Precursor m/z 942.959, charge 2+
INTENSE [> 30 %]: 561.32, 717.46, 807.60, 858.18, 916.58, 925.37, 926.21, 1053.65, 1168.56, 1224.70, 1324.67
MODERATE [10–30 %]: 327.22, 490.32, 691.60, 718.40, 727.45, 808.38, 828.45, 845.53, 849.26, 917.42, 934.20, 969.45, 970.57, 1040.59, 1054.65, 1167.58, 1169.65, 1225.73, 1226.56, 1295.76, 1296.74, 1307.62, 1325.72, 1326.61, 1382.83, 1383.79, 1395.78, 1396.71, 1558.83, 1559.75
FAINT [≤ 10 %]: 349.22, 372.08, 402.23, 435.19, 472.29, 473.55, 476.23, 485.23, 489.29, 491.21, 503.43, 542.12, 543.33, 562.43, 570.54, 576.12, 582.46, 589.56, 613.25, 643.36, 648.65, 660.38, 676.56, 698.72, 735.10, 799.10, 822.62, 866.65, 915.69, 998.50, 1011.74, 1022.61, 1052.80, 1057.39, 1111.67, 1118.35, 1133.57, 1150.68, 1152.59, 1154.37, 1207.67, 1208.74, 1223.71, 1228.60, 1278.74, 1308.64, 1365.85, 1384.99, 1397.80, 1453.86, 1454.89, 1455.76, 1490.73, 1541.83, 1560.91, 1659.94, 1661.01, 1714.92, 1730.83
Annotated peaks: 327.22 = y3 +TAK[Label:13C(6)15N(2)], 490.32 = y4 +Y, 561.32 = y5 +A, 660.38 = y6 +V, 717.46 = y7 +G, 845.53 = y8 +Q, 916.58 = y9 +A, 1053.65 = y10 +H, 1167.58 = y11 +N, 1224.70 = y12 +G, 1295.76 = y13 +A, 1382.83 = y14 +S, 1453.86 = y15 +A, 727.45 = y15++, 807.60 = y16++ +C[Carbamidomethyl], 1714.92 = y17 +T, 858.18 = y17++, 503.43 = b5, 718.40 = b8 +SAG, 969.45 = b10 +NH, 1040.59 = b11 +A, 1168.56 = b12 +Q, 1324.67 = b14 +GV, 1395.78 = b15 +A, 1558.83 = b16 +Y, 1659.94 = b17 +T, 1730.83 = b18 +A, 472.29 = y4-H2O, 543.33 = y5-H2O, 828.45 = y8-NH3, 1278.74 = y13-NH3, 643.36 = b7-H2O, 1022.61 = b11-H2O, 1307.62 = b14-NH3, 1541.83 = b16-NH3, 1207.67 = y12-NH3 or b13-H2O, 934.20 = precursor-H2O++, 491.21 = y4 iso1, 917.42 = y9 iso1, 1054.65 = y10 iso1, 1169.65 = b12 iso1, 1225.73 = y12 iso1, 1296.74 = y13 iso1, 1308.64 = b14-NH3 iso1, 1325.72 = b14 iso1, 1383.79 = y14 iso1, 1396.71 = b15 iso1, 1454.89 = y15 iso1, 1559.75 = b16 iso1, 1661.01 = b17 iso1
Potential peptides:
- GITC[Carbamidomethyl]ASAGNHAQGVAYTAK[Label:13C(6)15N(2)] (confidence 99%)
Molecular formula: C72[13C]6H125N23[15N]2O27S
Calculated mass: 1883.9039 Da
Matched intensity: 70%
Bond coverage: 17 of 18
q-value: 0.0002
Species: Staphylococcus aureus
Observed mass: 1883.903 Da

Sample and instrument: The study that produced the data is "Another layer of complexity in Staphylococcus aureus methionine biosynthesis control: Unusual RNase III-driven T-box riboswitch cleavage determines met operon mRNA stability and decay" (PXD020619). The biological material was derived from Staphylococcus aureus subsp. aureus str. Newman. Experimental condition: strain: Newman; material: cells; medium: chemically defined medium without methionine; treatment: methionine addition after methionine deprivation; dose: 10 mM methionine. The peptides come from proteins digested with trypsin. Expect fragment mass errors of up to 0.5 m/z.